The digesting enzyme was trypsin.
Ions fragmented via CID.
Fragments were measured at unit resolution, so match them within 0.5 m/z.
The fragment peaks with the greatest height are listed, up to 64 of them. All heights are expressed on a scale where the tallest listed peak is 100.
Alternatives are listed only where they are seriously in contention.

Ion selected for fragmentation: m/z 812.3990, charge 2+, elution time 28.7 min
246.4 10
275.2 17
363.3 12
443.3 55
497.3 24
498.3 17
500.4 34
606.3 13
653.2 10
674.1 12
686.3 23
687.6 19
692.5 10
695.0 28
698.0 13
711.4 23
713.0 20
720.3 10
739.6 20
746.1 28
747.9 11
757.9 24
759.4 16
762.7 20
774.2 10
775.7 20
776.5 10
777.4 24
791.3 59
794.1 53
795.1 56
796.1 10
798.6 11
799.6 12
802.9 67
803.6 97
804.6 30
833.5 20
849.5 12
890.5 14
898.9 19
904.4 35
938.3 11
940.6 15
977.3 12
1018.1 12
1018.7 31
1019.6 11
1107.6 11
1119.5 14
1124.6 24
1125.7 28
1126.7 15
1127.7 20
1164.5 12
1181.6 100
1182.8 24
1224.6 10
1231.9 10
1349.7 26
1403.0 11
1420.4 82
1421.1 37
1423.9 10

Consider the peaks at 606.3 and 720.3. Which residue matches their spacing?
Subtraction gives 114.0, which matches the residue mass of asparagine (N) (114.0).

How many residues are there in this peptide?
It has 15 residues.

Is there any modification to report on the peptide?
Yes. Modification list: oxidation on M8.

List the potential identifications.
VTEIYNAM[+15.9949]WGPAAGK (99%)

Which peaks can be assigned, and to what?
1181.6 y11
803.6 precursor-H2O²⁺
1420.4 b13
791.3 b7
443.3 y5 or b4
904.4 y9
500.4 y6
1018.7 y10
1349.7 b12
1124.6 b9
686.3 y7
833.5 y8
275.2 y3
606.3 b5
1164.5 b10-NH3 or y11-NH3
1019.6 y10 13C
1107.6 b9-NH3
938.3 b8
1423.9 y13
720.3 b6
692.5 a6

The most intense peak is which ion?
mz=1181.6; ion=y11; description=the last 11 residues (YNAMWGPAAGK), charge 1+

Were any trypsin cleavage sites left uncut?
None were missed.

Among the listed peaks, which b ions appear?
b5, b6, b7, b8, b9, b12 and b13.